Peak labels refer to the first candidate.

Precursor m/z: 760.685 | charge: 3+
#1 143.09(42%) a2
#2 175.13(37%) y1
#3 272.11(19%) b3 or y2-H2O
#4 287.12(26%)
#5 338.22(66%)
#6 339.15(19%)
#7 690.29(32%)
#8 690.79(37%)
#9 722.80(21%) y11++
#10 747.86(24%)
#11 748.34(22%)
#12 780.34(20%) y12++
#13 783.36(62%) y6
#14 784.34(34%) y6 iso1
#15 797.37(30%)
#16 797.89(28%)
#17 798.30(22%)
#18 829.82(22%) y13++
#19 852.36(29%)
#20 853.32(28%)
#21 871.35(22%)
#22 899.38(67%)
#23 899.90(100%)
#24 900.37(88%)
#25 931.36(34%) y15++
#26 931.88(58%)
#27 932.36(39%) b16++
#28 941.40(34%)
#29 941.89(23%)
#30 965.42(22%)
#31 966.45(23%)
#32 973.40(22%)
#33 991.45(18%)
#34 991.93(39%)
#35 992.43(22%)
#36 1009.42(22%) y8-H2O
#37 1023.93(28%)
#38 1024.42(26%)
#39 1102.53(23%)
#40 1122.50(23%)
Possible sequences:
- GITM[Oxidation]GFVDLM[Oxidation]REDHVEQDR (probable, 90%)
Mods: oxidation on M4 and oxidation on M10
Formula: C94H150N28O34S2
Explained intensity: 26%
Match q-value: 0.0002
Observed mass: 2279.033 Da
Order not shown by the fragments: G1-M4, G5-F6, L9-D13, H14-E16, Q17-D18

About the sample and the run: Sample origin: Trichodesmium erythraeum IMS101. Experimental condition: strain: IMS101. Protease: trypsin. Recorded on Orbitrap Fusion. Fragment masses are of low resolution, good to about 0.5 m/z.